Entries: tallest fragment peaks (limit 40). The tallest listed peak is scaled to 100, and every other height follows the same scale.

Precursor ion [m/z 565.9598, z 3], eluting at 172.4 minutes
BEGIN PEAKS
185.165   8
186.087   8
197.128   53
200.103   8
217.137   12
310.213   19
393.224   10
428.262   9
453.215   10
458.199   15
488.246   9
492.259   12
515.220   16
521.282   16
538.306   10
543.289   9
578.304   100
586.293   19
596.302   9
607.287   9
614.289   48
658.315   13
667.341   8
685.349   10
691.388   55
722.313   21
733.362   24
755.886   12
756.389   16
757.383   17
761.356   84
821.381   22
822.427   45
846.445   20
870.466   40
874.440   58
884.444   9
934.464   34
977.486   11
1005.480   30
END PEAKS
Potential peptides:
  RDADGVFLMLGQFAR (confidence 99%)
Mods: none
Chemical formula: C75H118N22O21S
Calculated mass: 1694.8563 Da
Precursor error: +0.8 ppm
Intensity explained: 59%
Protein's organism: Chlorobaculum tepidum
Neutral mass: 1694.858 Da
Peak annotations: 393.224 is y3 +FAR | 521.282 is y4 +Q | 578.304 is y5 +G | 691.388 is y6 +L | 822.427 is y7 +M | 458.199 is b4 | 515.220 is b5 +G | 614.289 is b6 +V | 761.356 is b7 +F | 874.440 is b8 +L | 1005.480 is b9 +M | 586.293 is a6 | 733.362 is a7 | 846.445 is a8 | 977.486 is a9 | 186.087 is internal GQ

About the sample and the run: Origin (species): Chlorobaculum tepidum TLS. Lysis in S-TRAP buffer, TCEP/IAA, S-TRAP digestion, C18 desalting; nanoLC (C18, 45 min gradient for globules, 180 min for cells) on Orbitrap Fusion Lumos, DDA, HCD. The sample: material: whole cell lysate; time: 20 hours post incubation. Proteins were digested with trypsin. Fragmentation technique: HCD.